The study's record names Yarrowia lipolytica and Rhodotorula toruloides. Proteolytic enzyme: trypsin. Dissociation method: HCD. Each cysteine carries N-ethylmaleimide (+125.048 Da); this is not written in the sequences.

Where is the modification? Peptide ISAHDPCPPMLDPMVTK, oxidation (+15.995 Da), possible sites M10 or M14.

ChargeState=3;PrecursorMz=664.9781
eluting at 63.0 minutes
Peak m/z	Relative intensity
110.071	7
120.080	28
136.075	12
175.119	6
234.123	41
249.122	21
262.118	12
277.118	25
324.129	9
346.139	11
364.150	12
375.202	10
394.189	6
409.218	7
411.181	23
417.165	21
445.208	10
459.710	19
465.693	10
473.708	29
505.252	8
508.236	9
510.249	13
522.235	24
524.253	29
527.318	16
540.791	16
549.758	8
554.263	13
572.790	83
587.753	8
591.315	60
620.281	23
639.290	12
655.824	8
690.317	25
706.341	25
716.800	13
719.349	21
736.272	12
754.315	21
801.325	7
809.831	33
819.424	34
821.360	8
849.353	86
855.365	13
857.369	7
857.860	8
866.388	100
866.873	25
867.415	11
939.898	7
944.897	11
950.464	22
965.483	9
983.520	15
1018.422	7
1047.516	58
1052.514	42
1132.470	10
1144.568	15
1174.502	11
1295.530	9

Looking at y5 at 591.315, y6 at 706.341 and y7 at 819.424, the match is with M14, not with M10. Localized to M14: ISAHDPCPPMLDPM(ox)VTK.

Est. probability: 99%
Peak identities:
* 591.315 = y5
* 706.341 = y6
* 819.424 = y7
* 950.464 = y8
* 1047.516 = y9
* 1144.568 = y10
* 572.790 = y10²⁺
* 409.218 = b4
* 849.353 = b7
* 473.708 = b8²⁺
* 522.235 = b9²⁺
* 1174.502 = b10
* 587.753 = b10²⁺
* 527.318 = y5-CH4SO
* 983.520 = y9-CH4SO
* 540.791 = y10-CH4SO²⁺
* 821.360 = a7
* 324.129 = int. AHD
* 445.208 = int. PM(ox)VT
* 554.263 = int. PPMLD
* 110.071 = imm H